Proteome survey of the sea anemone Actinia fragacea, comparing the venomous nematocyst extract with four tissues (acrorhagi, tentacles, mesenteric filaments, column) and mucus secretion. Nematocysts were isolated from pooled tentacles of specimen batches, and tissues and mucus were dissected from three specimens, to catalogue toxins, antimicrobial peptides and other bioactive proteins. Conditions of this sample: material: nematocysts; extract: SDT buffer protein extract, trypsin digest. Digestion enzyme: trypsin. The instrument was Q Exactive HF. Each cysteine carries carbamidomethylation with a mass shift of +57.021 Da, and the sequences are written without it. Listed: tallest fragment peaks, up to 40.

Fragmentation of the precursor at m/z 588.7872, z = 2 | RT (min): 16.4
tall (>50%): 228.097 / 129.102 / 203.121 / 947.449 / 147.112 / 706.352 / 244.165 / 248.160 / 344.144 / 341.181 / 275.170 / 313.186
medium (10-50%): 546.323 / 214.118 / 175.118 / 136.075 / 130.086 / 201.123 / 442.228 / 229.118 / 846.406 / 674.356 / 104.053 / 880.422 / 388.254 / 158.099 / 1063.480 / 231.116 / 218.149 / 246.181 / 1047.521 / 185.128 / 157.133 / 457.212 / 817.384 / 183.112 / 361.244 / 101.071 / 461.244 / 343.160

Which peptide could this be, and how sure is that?
LDNQCGTLGAK
Certainty: very high
Lower-ranked matches: none close

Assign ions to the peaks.
101.071 [immonium Q], 129.102 [y1-H2O+], 130.086 [y1-NH3+], 147.112 [y1+], 201.123 [a2+], 218.149 [y2+], 229.118 [b2+], 275.170 [y3+], 343.160 [b3+], 388.254 [y4+], 546.323 [y6+], 706.352 [y7+], 817.384 [y8-NH3+], 1063.480 [y10+]

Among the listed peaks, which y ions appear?
y1, y2, y3, y4, y6, y7 and y10.

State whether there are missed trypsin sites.
Missed cleavages: none.

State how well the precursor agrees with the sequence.
The calculated m/z equals 588.7875; accordingly, the error equals -0.5 ppm.